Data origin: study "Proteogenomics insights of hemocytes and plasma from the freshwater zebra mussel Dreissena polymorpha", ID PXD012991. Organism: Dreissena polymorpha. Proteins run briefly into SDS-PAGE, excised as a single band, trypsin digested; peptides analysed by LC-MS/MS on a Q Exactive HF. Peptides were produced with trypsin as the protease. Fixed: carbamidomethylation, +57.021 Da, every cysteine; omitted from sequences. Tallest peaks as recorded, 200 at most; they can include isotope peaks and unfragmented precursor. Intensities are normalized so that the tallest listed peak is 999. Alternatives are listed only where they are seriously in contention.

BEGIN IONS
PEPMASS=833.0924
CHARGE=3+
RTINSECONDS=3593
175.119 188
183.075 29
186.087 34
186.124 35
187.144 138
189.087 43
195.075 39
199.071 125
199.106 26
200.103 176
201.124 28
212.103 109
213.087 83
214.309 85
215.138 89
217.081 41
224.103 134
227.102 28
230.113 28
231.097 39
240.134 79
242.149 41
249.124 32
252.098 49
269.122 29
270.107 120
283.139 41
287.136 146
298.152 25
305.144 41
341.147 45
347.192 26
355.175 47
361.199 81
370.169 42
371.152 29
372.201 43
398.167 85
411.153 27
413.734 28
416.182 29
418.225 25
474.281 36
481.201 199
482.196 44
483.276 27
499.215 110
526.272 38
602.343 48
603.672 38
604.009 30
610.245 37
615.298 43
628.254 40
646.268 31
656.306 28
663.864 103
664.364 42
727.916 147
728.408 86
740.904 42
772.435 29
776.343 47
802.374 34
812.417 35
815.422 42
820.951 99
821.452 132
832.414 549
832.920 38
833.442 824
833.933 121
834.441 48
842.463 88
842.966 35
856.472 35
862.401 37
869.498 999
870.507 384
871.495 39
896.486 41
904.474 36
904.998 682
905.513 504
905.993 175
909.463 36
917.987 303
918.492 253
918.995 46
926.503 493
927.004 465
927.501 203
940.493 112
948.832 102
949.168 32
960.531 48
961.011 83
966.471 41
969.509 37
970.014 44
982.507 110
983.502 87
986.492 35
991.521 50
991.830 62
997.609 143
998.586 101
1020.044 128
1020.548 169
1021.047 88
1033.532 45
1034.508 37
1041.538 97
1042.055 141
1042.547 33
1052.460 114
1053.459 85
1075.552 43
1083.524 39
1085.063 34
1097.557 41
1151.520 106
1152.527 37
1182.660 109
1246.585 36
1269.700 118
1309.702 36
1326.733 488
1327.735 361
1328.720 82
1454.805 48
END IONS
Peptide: no confident match